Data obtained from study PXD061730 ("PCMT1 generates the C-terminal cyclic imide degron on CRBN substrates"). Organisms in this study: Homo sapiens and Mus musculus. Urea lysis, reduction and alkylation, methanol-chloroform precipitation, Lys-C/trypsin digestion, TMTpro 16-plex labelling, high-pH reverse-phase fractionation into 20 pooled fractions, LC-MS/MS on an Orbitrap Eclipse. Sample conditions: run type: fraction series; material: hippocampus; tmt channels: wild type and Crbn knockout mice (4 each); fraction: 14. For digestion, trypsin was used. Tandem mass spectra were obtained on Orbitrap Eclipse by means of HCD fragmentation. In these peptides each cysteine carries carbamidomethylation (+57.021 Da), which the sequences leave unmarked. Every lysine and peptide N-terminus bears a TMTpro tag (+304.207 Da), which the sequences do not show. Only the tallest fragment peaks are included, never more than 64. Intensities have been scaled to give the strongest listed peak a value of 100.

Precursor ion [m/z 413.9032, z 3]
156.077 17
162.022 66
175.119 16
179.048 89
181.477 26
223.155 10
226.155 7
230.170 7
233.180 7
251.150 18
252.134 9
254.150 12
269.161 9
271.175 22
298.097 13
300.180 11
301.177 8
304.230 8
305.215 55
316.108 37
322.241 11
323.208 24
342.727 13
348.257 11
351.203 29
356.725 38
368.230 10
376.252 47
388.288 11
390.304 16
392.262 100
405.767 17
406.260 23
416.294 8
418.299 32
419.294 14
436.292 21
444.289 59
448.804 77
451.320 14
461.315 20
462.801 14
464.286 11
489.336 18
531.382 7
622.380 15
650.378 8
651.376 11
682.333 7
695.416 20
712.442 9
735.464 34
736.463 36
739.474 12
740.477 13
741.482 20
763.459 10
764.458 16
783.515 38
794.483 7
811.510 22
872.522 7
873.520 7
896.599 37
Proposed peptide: RPPGVLHC (99%)
Elemental formula: C48[13C]7H91N15[15N]2O13S | Calculated monoisotopic mass: 1238.6879 Da | Error: -0.1 ppm | Matched intensity: 34% | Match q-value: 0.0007 | Order taken from the database: P3-G4
Fragment assignments: y1 179.05 | y2 316.11 | y6 682.33 | b1 461.32 | b4 712.44 | b4++ 356.73 | b5 811.51 | b5++ 406.26 | b6++ 462.80 | y2-H2O 298.10 | b2-NH3++ 271.18 | b4-NH3 695.42 | b5-NH3 794.48 | a5 783.52 | int(PPG) 252.13 | int(PGV) 254.15 | int(PPGV) 351.20 | int(PPGVL) 464.29 | whole tag 305.22